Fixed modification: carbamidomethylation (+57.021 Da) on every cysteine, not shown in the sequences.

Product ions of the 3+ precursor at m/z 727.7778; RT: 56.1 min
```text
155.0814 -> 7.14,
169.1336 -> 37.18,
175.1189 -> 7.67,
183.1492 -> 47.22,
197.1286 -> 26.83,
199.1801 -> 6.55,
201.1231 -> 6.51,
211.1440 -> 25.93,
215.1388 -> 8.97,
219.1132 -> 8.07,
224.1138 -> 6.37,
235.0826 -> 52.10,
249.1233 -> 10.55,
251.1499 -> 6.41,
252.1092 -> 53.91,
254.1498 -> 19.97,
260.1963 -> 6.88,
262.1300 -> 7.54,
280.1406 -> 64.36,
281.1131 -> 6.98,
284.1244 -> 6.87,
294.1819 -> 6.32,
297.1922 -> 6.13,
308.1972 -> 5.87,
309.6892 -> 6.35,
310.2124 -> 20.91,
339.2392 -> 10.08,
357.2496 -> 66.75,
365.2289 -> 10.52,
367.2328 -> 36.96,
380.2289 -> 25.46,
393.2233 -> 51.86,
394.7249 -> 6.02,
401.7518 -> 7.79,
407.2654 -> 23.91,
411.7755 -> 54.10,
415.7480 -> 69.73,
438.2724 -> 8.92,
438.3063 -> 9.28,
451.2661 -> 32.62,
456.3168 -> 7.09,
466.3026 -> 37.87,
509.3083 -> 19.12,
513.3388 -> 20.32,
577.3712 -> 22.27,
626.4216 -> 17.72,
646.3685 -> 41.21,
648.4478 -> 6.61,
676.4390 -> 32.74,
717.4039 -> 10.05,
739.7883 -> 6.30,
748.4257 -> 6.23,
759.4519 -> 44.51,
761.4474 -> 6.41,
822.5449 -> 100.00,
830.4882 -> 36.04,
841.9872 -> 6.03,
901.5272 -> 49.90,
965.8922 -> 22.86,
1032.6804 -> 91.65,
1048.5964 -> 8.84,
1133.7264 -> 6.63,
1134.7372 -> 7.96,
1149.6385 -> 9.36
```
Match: AAHLPGVLAAFTPLPVIGVPIK (secure, 99%)
Modifications: none | Theoretical neutral mass: 2180.3085 Da | Mass error: +1.4 ppm | Backbone bonds with an ion: 14 of 21 | Species: Acetivibrio thermocellus | Measured neutral mass: 2180.312 Da | Order taken from the database: A1-H3, P5-V7, P13-L14, P15-V16, I21-K22
Matched peaks: 260.1963 (y2); 357.2496 (y3); 456.3168 (y4); 513.3388 (y5); 626.4216 (y6); 822.5449 (y8); 411.7755 (y8(2+)); 1032.6804 (y10); 1133.7264 (y11); 280.1406 (b3); 393.2233 (b4); 646.3685 (b7); 759.4519 (b8); 380.2289 (b8(2+)); 830.4882 (b9); 415.7480 (b9(2+)); 901.5272 (b10); 451.2661 (b10(2+)); 1048.5964 (b11); 1149.6385 (b12); 339.2392 (y3-H2O); 438.3063 (y4-H2O); 262.1300 (b3-H2O); 365.2289 (a4); 155.0814 (PG internal); 169.1336 (PV-CO internal); 183.1492 (LP-CO internal); 197.1286 (PV internal); 211.1440 (LP internal); 219.1132 (AF internal); 249.1233 (FT internal); 251.1499 (HL internal); 254.1498 (PGV internal); 308.1972 (PLP internal); 310.2124 (LPV internal); 367.2328 (LPGV internal); 407.2654 (PLPV internal); 438.2724 (PGVLA internal); 466.3026 (PVIGV internal); 509.3083 (PGVLAA internal); 577.3712 (PLPVIG internal); 1134.7372 (y11+i)

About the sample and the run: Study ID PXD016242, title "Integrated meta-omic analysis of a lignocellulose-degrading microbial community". The sample: organism: SEM1b microbial consortium (Ruminiclostridium thermocellum, Coprothermobacter proteolyticus, Methanothermobacter thermautotrophicus and others); material: cells from culture; medium: spruce cellulose medium; time: 13 h. The proteins had been digested by trypsin. Instrument: Q Exactive; fragmentation: HCD.